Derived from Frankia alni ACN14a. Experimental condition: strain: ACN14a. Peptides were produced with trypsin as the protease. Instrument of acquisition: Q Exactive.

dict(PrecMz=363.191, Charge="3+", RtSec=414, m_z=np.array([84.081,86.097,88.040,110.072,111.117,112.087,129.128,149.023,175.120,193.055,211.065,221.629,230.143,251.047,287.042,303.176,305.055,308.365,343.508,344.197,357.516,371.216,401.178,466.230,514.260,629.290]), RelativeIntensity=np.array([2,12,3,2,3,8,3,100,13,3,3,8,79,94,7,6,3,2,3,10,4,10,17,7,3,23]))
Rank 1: REDLDAGRR [99%]
Mods: none; Elemental formula: C42H74N18O16; Matched intensity: 46%; Cleavages seen: 5 of 8; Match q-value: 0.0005; Protein match: ABC transporter (FRAAL4153, Q0RI76); Protein's organism: Frankia alni; Neutral mass: 1086.551 Da; Order not shown by the fragments: E2-D3, A6-R8
Ion assignments: {"L/I immonium": 86.10, "D immonium": 88.04, "R-NH3 immonium": 112.09, "y1": 175.12, "y4-NH3++": 221.63, "y4++": 230.14, "y6++": 344.20, "precursor-NH3+++": 357.52, "y3-NH3": 371.22, "b3": 401.18, "y8++": 466.23, "b4": 514.26, "b5": 629.29}